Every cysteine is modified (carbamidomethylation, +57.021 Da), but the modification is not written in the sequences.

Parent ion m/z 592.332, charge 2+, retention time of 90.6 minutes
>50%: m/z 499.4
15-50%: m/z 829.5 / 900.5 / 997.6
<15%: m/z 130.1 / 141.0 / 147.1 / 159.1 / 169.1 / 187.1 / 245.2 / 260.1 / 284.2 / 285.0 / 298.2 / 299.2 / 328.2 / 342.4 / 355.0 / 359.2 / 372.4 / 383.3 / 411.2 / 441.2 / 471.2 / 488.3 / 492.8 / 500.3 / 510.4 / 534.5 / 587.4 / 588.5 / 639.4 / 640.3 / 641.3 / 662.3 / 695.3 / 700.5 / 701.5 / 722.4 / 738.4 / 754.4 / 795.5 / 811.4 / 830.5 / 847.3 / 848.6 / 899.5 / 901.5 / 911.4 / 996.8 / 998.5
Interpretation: DAPAQ[+0.9840]IVEVLK
Probability: 0.98
PTMs: deamidation on Q5; Molecular formula: C53H90N12O18; Matched intensity: 77%; Neutral mass: 1182.649 Da; Residues the ladder does not order: D1-A2
Ion assignments:
147.1	y1
260.1	y2
359.2	y3
488.3	y4
587.4	y5
700.5	y6
829.5	y7
900.5	y8
997.6	y9
499.4	y9++
187.1	b2
284.2	b3
355.0	b4
130.1	y1-NH3
811.4	y7-H2O
169.1	b2-H2O
159.1	a2
588.5	y5 iso1
830.5	y7 iso1
901.5	y8 iso1
998.5	y9 iso1

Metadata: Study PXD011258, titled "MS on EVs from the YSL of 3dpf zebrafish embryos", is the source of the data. The specimen is from Danio rerio. Sample conditions: material: extracellular vesicles. Protease for the digest: trypsin. Fragmentation was carried out by HCD, with LTQ Orbitrap as the instrument. Low-resolution MS/MS; allow 0.5 m/z on fragment masses.